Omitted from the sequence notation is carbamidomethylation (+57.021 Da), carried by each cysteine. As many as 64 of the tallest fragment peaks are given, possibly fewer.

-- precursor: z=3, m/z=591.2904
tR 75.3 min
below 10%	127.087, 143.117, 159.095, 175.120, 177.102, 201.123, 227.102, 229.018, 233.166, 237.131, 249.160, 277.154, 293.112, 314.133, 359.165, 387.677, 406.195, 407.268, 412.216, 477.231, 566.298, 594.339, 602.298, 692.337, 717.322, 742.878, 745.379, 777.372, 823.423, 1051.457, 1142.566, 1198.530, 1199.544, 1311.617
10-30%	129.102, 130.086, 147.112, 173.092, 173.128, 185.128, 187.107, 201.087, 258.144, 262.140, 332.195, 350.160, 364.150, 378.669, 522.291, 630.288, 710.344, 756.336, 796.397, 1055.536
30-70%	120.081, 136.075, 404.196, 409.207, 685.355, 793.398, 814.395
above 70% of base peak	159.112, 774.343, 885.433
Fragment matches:
m/z 147.112: y1 +K
m/z 262.140: y2 +D
m/z 409.207: y3 +F
m/z 522.291: y4 +L
m/z 685.355: y5 +Y
m/z 814.395: y6 +E
m/z 885.433: y7 +A
m/z 1055.536: y9 +GL
m/z 1142.566: y10 +S
m/z 404.196: b4
m/z 630.288: b6 +PE
m/z 717.322: b7 +S
m/z 359.165: b7²⁺
m/z 774.343: b8 +G
m/z 387.677: b8²⁺
m/z 129.102: y1-H2O
m/z 130.086: y1-NH3
m/z 350.160: b7-H2O²⁺
m/z 710.344: b8-CH4SO
m/z 756.336: b8-H2O
m/z 378.669: b8-H2O²⁺
m/z 823.423: b9-CH4SO
m/z 602.298: a6
m/z 173.092: int(AE-CO)
m/z 185.128: int(LA)
m/z 201.087: int(AE)
m/z 227.102: int(PE)
m/z 249.160: int(YL-CO)
m/z 258.144: int(SGL)
m/z 277.154: int(YL)
m/z 293.112: int(EY)
m/z 314.133: int(PES)
m/z 364.150: int(AEY)
m/z 406.195: int(EYL)
m/z 477.231: int(LAEY)
m/z 120.081: immonium F
m/z 136.075: immonium Y
Possible sequences:
  KM(+15.99)GAPESGLAEYLFDK [very strong]
Molecular formula: C79H122N18O26S
Calculated mass: 1770.8498 Da
Share of listed intensity explained: 73%
Cleavages seen: 11 of 15
Protein's organism: Homo sapiens
Precursor neutral mass: 1770.849 Da
Order not fixed by the main ion series: K1-A4, P5-E6

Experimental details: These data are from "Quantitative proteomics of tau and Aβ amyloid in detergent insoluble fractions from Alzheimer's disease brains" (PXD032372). The material is from Homo sapiens. Recorded for this sample: material: frontal cortex; clinical group: Alzheimer's disease. The digest was prepared with trypsin. Spectra from Orbitrap Eclipse, fragmentation method HCD.